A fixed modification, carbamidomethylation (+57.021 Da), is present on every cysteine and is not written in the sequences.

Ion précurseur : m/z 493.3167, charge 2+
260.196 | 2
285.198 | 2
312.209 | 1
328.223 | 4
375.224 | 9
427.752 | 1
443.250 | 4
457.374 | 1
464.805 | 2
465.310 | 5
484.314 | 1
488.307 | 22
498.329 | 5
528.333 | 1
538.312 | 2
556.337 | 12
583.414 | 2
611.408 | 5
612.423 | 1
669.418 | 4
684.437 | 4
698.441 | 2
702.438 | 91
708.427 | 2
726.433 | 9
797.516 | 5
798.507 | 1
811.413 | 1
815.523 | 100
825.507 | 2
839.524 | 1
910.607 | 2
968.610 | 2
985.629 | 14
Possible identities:
- VAIK(+86.04)ILDK - weak, 45%
- VAIK(+86.04)IIDK - weak, 45%
Leucine and isoleucine cannot be told apart here.
Annotated peaks (top candidate):
- 815.523: y6
- 702.438: y5
- 488.307: y4
- 985.629: p
- 556.337: int K(+86.04)ILD
- 375.224: y3
- 498.329: b4
- 797.516: y6-H2O
- 611.408: b5
- 328.223: int IK(+86.04)
- 583.414: a5
- 484.314: p-H2O^2+
- 839.524: b7

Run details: The biological source of the sample is Mus musculus. Experimental condition: material: kidney. The digesting enzyme was trypsin. Mass spectrometer: timsTOF Pro. Note that fragments of known charge are reported as if singly charged.